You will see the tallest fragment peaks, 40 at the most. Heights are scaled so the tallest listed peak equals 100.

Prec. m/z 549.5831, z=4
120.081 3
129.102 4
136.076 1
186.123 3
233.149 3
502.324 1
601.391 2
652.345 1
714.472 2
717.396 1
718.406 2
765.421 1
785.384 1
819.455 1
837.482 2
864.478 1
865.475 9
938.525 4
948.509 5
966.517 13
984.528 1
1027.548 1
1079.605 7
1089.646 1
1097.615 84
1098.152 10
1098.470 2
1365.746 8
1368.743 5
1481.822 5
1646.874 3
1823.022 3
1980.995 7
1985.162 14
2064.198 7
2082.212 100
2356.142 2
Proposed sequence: LPDTEKQIKKQTALVELLK, 0.90
Modified residues: none | Formula: C99H175N25O30 | Calculated monoisotopic mass: 2194.2937 Da | Error: +4.4 ppm | Intensity explained: 46% | Bond coverage: 6 of 18 | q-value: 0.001 | Protein match: Albumin (ALB, P02769) | Location: 539-557 | Protein's organism: Bos taurus
Fragment annotation:
129.102 y1-H2O+
502.324 y4+
601.391 y5+
714.472 y6+
1098.152 prec++
1481.822 b13+
1823.022 b16+
1985.162 y17+
2064.198 y18-H2O+
2082.212 y18+
Probably co-isolated: NVDGKDEAPQLYVLYEKGR (4+, m/z 549.29): y6+ 765.421, y8+ 1027.548, y11+ 1365.746, y17+ 1980.995

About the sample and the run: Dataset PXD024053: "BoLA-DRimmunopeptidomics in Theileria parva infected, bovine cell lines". The analysed material came from Bos taurus. No enzymatic digestion preceded the measurement of these peptides.